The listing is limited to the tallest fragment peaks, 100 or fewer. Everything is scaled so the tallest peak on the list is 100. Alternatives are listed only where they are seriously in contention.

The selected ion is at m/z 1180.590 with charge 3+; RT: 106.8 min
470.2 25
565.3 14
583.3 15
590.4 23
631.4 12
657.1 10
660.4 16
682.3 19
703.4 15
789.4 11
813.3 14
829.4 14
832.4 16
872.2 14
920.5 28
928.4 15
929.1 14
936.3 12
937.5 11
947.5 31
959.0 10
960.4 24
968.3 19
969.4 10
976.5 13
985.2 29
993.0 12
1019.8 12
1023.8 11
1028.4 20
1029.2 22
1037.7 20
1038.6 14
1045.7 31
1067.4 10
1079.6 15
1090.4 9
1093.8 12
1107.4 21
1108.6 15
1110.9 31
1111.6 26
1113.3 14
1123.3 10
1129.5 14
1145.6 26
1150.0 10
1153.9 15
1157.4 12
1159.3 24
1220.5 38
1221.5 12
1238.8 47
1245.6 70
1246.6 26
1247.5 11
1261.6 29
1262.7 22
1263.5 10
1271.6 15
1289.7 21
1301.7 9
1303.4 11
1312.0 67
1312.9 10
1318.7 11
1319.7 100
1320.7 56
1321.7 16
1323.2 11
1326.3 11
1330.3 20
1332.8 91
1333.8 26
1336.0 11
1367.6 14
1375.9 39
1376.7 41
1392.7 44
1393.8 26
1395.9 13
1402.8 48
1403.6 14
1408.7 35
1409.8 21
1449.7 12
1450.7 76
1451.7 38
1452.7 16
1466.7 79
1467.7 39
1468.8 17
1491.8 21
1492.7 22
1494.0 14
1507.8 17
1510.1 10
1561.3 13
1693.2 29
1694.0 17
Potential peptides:
- [+304.2071]-DAVLEDC[+57.0215]LVMPDQEIVFPLDM[+15.9949]GIVGHVAH: 65%
- [+304.2071]-DAVLEDC[+57.0215]LVM[+15.9949]PDQEIVFPLDMGIVGHVAH: 20%
- [+304.2071]-DAVLEDC[+57.0215]LVMPDQEIVFP[+15.9949]LDMGIVGHVAH: 10%
The site of the modification is ambiguous.
Protein's organism: Homo sapiens
Matched peaks (first sequence): 1319.7 (b9), 1450.7 (b10), 1245.6 (b19^2), 1320.7 (b9 isotope), 1375.9 (b21^2), 1220.5 (b8), 1451.7 (b10 isotope), 1408.7 (y13), 1110.9 (y20^2), 1045.7 (y19^2), 947.5 (b6), 1261.6 (y12), 960.4 (b14^2), 590.4 (b3), 1262.7 (y12 isotope), 1409.8 (y13 isotope), 1507.8 (y14), 832.4 (b5), 703.4 (b4), 936.3 (y9), 631.4 (y12^2), 1221.5 (b8 isotope), 789.4 (y8)

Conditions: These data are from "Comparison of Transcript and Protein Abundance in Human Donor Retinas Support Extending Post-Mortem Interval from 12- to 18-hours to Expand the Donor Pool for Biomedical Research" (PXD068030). Biological source: Homo sapiens. Sample details: material: retina (macular punch inferior to fovea); mixed in multiplex: post-mortem interval 12 h and 18 h, 7 donors; fraction: high pH fraction 25% acetonitrile. For digestion, trypsin was used. Spectra were recorded on Orbitrap Eclipse using CID fragmentation. Fragment m/z values are accurate only to about 0.5.